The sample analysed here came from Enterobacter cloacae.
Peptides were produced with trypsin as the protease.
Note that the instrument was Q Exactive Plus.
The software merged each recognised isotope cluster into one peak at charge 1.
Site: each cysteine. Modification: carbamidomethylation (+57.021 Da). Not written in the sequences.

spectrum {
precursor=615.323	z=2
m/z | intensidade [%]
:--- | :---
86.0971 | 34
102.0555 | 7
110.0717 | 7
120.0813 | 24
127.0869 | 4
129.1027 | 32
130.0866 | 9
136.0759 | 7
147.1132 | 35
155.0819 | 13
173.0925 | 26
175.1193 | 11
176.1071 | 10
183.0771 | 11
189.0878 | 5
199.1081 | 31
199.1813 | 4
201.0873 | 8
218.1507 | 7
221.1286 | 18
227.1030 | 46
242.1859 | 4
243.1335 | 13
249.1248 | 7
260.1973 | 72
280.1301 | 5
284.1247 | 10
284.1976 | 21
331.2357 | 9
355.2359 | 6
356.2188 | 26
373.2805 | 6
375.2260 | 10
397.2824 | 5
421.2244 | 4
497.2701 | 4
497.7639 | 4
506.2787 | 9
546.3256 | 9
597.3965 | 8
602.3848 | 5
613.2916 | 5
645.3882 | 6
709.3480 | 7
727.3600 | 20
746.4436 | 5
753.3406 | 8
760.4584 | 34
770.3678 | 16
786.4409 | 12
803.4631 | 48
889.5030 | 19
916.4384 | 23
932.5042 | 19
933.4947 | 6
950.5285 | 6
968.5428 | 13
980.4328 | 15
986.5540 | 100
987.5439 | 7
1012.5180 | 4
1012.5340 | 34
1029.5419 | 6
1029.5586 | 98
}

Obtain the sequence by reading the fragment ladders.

Charge 2+ and m/z 615.323 put the neutral mass of the precursor at 1228.631 Da.

Start at 19.018 (water plus a proton) and follow the y series from the C-terminus:
y1 147.1132: +128.0954 = K
y2 260.1973: +113.0841 = L/I
y3 375.2260: +115.0287 = D
y4 546.3256: +171.0996 = K(+43.01)
y5 645.3882: +99.0626 = V
y6 746.4436: +101.0554 = T
y7 803.4631: +57.0195 = G
y8 932.5042: +129.0411 = E
y9 1029.5586: +97.0544 = P
MH+ exceeds the last y ion by 200.08, corresponding to perhaps A + E (order unknown)

Together the steps give [gap 200.08]PEGTVK[Carbamyl]DLK, with each open stretch written as its mass. Mass does not tell L from I, so L stands for either.

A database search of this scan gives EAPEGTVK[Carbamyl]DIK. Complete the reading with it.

200.08 Da is EA, whose residues add up to 200.080.
Its calculated mass is 1228.630 Da, and the precursor gives 1228.631.

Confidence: 0.90
Explained peaks:
| m/z | ion |
|---|---|
| 147.11 | y1 |
| 260.20 | y2 |
| 375.23 | y3 |
| 546.33 | y4 |
| 645.39 | y5 |
| 746.44 | y6 |
| 803.46 | y7 |
| 932.50 | y8 |
| 1029.56 | y9 |
| 201.09 | b2 |
| 129.10 | y1-H2O |
| 130.09 | y1-NH3 |
| 242.19 | y2-H2O |
| 786.44 | y7-NH3 |
| 1012.53 | y9-NH3 |
| 506.28 | y9-H2O²⁺ |
| 183.08 | b2-H2O |
| 280.13 | b3-H2O |
| 102.06 | a1 |
| 173.09 | a2 |
| 199.11 | int. PE-CO |
| 227.10 | int. PE |
| 284.12 | int. PEG |
| 86.10 | imm L/I |